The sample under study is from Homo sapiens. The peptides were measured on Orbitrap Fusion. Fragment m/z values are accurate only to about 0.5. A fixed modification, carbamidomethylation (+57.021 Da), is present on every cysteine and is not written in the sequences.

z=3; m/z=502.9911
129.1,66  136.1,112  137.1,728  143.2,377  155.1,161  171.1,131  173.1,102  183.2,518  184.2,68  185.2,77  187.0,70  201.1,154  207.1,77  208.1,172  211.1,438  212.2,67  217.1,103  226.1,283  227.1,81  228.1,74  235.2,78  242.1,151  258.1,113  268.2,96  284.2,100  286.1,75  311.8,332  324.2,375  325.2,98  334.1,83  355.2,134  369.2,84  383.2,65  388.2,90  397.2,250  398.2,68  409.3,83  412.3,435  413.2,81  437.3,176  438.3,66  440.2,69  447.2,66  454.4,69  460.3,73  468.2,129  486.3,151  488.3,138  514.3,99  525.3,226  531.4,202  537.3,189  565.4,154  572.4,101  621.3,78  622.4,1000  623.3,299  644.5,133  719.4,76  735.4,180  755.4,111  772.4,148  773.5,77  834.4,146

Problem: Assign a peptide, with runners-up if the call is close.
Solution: AK(+8)PLLLQLPIGEAK(+8) (99%)

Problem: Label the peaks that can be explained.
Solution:
  155.1 y1
  226.1 y2
  355.2 y3
  412.3 y4
  525.3 y5
  622.4 y6
  311.8 y6++
  735.4 y7
  531.4 b5
  644.5 b6
  772.4 b7
  137.1 y1-H2O
  514.3 b5-NH3
  208.1 b2 or y2-H2O
  413.2 y4 iso1
  623.3 y6 iso1
  773.5 b7 iso1

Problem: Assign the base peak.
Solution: Ion y6 is the peak at m/z 622.4: the last 6 residues (PIGEAK), charge 1+.

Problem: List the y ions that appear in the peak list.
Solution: y1, y2, y3, y4, y5, y6 and y7.